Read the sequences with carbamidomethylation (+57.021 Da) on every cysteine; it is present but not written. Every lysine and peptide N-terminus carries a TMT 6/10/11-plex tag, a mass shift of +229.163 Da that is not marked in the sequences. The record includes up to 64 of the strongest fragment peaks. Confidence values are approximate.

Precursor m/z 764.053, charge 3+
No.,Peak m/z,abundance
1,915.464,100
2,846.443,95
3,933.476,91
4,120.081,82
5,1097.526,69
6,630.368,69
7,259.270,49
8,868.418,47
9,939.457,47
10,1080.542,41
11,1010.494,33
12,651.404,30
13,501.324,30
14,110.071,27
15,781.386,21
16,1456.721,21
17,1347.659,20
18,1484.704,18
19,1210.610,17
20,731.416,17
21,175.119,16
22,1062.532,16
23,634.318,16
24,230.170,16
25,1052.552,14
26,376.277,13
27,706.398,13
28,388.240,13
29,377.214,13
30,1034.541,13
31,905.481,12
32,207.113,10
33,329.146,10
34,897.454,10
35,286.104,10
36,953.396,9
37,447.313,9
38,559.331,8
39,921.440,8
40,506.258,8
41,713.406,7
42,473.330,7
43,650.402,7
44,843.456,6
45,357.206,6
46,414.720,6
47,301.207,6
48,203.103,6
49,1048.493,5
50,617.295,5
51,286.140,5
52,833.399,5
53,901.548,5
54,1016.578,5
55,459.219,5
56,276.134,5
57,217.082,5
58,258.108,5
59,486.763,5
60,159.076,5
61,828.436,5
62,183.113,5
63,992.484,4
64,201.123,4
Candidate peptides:
1) ASLETDSFLSAASFQETTR	99%
Elemental formula: C96[13C]4H157N24[15N]O36; Matched intensity: 74%; Backbone bonds with an ion: 17 of 18; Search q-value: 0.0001; Observed mass: 2289.137 Da
Ion assignments:
120.081,immonium F
159.076,internal SA
175.119,y1
183.113,internal SL-H2O
201.123,internal SL
203.103,internal TT
217.082,internal TD
230.170,tag ion
258.108,internal QE
276.134,internal FQ
301.207,b1
377.214,y3
388.240,b2
473.330,a3
501.324,b3
506.258,y4
617.295,y5-NH3
630.368,b4
634.318,y5
713.406,b5-H2O
731.416,b5
781.386,y6
828.436,b6-H2O
846.443,b6
868.418,y7
905.481,a7
915.464,b7-H2O
921.440,y8-H2O
933.476,b7
939.457,y8
992.484,y9-H2O
1010.494,y9
1052.552,a8
1062.532,b8-H2O
1080.542,b8
1097.526,y10
1210.610,y11

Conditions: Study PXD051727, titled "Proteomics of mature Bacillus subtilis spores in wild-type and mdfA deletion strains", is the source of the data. The sample derives from Bacillus subtilis PY79. The digesting enzyme was trypsin. Acquired on Orbitrap Fusion.